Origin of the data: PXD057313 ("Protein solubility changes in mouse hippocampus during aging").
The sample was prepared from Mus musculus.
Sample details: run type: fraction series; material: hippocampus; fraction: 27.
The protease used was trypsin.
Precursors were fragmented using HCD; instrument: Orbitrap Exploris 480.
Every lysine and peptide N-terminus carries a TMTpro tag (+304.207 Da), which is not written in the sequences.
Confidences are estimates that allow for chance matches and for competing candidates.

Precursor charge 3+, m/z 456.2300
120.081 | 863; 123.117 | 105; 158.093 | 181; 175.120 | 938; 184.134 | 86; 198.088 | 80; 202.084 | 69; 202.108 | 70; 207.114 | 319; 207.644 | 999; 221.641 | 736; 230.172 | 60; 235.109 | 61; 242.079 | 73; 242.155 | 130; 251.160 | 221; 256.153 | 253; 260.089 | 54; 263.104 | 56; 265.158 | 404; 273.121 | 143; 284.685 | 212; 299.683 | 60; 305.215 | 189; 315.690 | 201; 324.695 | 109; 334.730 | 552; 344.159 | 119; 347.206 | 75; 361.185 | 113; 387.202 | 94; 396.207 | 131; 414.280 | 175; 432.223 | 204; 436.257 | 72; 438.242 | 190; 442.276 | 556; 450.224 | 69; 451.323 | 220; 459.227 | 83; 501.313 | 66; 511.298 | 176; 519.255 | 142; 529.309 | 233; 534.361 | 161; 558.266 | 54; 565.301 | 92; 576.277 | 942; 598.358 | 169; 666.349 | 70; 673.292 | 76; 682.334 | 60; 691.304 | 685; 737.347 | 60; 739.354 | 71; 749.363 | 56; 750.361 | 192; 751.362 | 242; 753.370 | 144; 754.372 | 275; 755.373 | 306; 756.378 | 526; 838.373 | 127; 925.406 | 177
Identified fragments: y(6) at 576.277; y(1) at 175.120; imm. F at 120.081; b(1)++ at 221.641; y(7) at 691.304; b(1) at 442.276; b(2)++ at 265.158; internal SF-CO at 207.114; b(2)-H2O++ at 256.153; b(2) at 529.309; y(4) at 432.223; whole tag at 305.215; y(1)-NH3 at 158.093; y(9) at 925.406; b(2)-H2O at 511.298; a(1) at 414.280; y(2)-NH3 at 273.121; y(5) at 519.255; b(4)++ at 396.207; y(8) at 838.373; y(3)-NH3 at 344.159; y(3) at 361.185; b(4)-H2O++ at 387.202; b(6)-H2O++ at 459.227; y(7)-H2O at 673.292; internal DGS-H2O at 242.079; precursor-H2O+++ at 450.224; a(2) at 501.313; internal SF at 235.109; internal FD at 263.104; y(6)-H2O at 558.266; internal DGS at 260.089
Best candidate: HSFDGSAADR
Assignment confidence: very strong
Chemical formula: C51[13C]7H88N16[15N]2O20
Theoretical neutral mass: 1365.6598 Da
Error: +6.1 ppm
From protein: T-box brain protein 1 (Tbr1, Q64336)
Species: Mus musculus
Order not fixed by the main ion series: A8-D9